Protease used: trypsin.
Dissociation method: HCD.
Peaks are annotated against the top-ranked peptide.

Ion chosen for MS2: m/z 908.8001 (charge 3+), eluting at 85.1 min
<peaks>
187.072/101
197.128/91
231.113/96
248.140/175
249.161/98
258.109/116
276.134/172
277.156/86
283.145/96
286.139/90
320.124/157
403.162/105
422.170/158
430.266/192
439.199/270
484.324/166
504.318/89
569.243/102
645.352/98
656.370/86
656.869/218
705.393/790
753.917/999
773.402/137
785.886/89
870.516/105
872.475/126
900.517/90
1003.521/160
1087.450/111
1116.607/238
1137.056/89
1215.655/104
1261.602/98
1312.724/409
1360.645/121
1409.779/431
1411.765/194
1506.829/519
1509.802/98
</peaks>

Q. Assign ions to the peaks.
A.
ion	m/z
y13++	753.917
y12++	705.393
y13	1506.829
y12	1409.779
y11	1312.724
b3	439.199
y9	1116.607
y11++	656.869
a2	248.140
b2	276.134
y8	1003.521
b3-NH3	422.170
y6	773.402
y7	872.475
internal AGE	258.109
b9-H2O	1087.450
y10	1215.655
b4-NH3	569.243
internal DA	187.072
y5	645.352
internal PV	197.128
internal PPPVI	504.318

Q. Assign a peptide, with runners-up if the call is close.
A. QFYFFDAGEIPPPVIMVQHVSFR - confident

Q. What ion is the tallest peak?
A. m/z 753.917 corresponds to y13++, i.e. the last 13 residues (PPPVIMVQHVSFR), charge 2+.

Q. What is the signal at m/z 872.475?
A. The peak at m/z 872.475 is the ion y7, which here means the last 7 residues (VQHVSFR), charge 1+.